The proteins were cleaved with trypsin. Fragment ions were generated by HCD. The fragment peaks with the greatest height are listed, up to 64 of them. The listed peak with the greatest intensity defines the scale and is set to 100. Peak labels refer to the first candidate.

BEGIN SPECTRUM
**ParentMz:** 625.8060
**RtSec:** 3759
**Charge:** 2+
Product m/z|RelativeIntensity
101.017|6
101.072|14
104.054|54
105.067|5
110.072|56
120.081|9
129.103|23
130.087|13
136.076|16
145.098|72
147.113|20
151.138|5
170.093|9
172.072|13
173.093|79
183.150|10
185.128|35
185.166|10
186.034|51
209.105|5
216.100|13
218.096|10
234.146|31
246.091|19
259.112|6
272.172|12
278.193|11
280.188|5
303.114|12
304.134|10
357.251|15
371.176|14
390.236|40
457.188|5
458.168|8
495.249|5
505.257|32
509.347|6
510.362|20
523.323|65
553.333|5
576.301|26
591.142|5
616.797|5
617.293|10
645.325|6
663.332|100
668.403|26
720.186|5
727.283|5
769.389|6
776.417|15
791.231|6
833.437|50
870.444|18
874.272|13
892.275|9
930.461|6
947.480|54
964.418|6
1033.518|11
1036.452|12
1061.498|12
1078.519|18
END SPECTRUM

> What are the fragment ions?
y1 +K at 147.113 | y2 +S at 234.146 | y4 +GV at 390.236 | y6 +AN(deam) at 576.301 | y7 +S at 663.332 | y8 +I at 776.417 | y9 +G at 833.437 | y10 +N at 947.480 | y11 +M at 1078.519 | b2 +TA at 173.093 | b3 +M at 304.134 | y1-H2O at 129.103 | y1-NH3 at 130.087 | y7-H2O at 645.325 | y10-NH3 at 930.461 | y11-NH3 at 1061.498 | b5-H2O at 457.188 | b5-NH3 at 458.168 | a2 at 145.098 | prec-H2O 2+ at 616.797 | prec-NH3 2+ at 617.293 | internal NG at 172.072 | internal MN-CO at 218.096 | internal MN at 246.091 | internal MNG at 303.114 | immonium M at 104.054

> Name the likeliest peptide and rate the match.
TAMNGISAN(deam)GVSK (secure)